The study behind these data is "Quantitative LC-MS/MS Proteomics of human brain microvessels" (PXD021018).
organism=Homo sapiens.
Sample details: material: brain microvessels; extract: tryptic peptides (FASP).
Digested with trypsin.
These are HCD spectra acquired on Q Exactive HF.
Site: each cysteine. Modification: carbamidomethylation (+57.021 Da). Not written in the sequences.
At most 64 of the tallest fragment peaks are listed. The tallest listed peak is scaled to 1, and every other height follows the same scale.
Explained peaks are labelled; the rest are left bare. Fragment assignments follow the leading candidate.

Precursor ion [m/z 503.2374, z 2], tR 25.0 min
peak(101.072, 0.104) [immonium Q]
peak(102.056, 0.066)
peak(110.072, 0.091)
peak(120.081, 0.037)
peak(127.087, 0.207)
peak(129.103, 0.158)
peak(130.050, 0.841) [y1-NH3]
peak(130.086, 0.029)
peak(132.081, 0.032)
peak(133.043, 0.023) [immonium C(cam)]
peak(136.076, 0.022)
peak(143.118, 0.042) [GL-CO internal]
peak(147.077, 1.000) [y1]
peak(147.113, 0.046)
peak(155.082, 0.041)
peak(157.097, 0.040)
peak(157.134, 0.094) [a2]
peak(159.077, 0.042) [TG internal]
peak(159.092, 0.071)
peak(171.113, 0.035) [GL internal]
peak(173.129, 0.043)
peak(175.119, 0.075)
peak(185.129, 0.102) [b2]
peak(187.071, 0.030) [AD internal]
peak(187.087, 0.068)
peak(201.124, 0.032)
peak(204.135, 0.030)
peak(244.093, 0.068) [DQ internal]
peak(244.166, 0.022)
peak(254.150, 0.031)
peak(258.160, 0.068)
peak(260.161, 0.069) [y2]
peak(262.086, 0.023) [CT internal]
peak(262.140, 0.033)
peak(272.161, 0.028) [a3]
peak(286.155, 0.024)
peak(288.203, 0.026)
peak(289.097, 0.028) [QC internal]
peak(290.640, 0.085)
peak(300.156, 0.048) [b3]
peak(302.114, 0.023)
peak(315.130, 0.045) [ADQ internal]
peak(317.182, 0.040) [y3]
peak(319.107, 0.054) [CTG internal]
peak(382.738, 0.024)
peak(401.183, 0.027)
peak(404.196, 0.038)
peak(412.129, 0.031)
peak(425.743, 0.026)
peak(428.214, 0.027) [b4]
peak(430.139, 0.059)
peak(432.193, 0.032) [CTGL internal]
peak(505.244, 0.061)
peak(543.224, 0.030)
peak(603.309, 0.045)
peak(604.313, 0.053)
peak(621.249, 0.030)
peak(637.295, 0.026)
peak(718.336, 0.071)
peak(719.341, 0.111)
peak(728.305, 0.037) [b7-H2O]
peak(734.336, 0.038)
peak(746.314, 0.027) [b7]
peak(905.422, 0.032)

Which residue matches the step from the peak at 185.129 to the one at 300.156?
Gap: 115.027 | Match: aspartate (D) | Residue mass: 115.027

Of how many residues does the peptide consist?
9 residues in total.

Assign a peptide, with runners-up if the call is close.
LADQCTGLQ - 99%